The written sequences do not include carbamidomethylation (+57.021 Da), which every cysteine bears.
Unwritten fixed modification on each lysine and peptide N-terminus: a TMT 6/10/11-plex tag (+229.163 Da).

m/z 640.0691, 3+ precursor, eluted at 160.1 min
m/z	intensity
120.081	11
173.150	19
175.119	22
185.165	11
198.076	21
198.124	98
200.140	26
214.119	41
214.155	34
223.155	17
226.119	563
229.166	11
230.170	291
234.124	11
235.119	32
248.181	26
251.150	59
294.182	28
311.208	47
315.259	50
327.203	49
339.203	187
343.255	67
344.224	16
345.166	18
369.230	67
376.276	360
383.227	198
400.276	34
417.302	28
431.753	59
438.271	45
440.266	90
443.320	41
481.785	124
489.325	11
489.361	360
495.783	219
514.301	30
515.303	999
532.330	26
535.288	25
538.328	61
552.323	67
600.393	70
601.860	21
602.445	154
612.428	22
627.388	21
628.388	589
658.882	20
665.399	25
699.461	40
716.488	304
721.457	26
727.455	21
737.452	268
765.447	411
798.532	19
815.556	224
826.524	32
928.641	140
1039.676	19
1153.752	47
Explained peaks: y1+ (376.276), y2+ (489.361), y3+ (602.445), y4+ (716.488), y5+ (815.556), y6+ (928.641), y8+ (1153.752), b1+ (343.255), b2+ (400.276), b3+ (515.303), b4+ (628.388), b5+ (765.447), b5++ (383.227), b6++ (431.753), b7++ (495.783), b8++ (552.323), b9++ (601.860), b10++ (658.882), y4-NH3+ (699.461), y5-NH3+ (798.532), y7-NH3+ (1039.676), a1+ (315.259), a4+ (600.393), a5+ (737.452), int PQ-CO (198.124), int VN (214.119), int LH-CO (223.155), int PQ (226.119), int HP (235.119), int LH (251.150), int IVN (327.203), int PQI (339.203), int PQIV (438.271), int PQIVNL (665.399), whole tag (230.170)
Proposed peptide: IGDLHPQIVNLLK, probability 0.99
Modifications: only the fixed ones; Chemical formula: C83[13C]8H154N20[15N]2O22; Calculated monoisotopic mass: 1917.1817 Da; Mass error: +2.0 ppm; Cleavages seen: 12 of 12; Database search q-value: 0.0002; Source protein: Collagen alpha-3(VI) chain (COL6A3, P12111); Residues: 1002-1014; Species: Homo sapiens; Measured neutral mass: 1917.185 Da; Stretches of unproven order: none

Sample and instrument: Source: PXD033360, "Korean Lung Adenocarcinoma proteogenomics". This one is from Homo sapiens. Sample details: material: lung tissue; clinical group: never-smoker lung adenocarcinoma without EGFR or ALK alteration; extract: tryptic peptides, high-pH reversed-phase fraction, global proteome; fraction: 21. Digestion was done with trypsin. The measurements used Q Exactive as the mass spectrometer and HCD for fragmentation.